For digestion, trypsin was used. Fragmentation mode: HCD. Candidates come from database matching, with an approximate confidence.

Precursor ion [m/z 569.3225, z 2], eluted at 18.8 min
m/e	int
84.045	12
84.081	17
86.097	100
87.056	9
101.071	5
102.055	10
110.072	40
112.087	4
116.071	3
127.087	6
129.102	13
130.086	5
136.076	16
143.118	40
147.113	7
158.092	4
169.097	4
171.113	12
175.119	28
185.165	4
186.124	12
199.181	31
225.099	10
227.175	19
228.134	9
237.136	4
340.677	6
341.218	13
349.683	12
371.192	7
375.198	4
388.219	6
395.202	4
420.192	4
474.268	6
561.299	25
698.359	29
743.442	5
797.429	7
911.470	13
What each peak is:
ion	m/z
y1 +R	175.119
y3 +AE	375.198
y4 +V	474.268
y5 +S	561.299
y6 +H	698.359
y6++	349.683
y7 +V	797.429
y8 +N	911.470
b2 +LL	227.175
b3 +N	341.218
y1-NH3	158.092
y6-H2O++	340.677
a2	199.181
int. VA-CO	143.118
int. VA	171.113
int. HS	225.099
int. LN	228.134
int. VH	237.136
int. HSVA	395.202
imm. E-H2O	84.045
imm. L/I	86.097
imm. N	87.056
imm. E	102.055
imm. H	110.072
imm. R-NH3	112.087
Rank 1: LLNVHSVAER (secure)
Formula: C49H84N16O15 | Theoretical neutral mass: 1136.6302 Da | Mass error: +0.2 ppm | Explained intensity: 80% | Bond coverage: 7 of 9 | Precursor neutral mass: 1136.630 Da | Order not fixed by the main ion series: A8-E9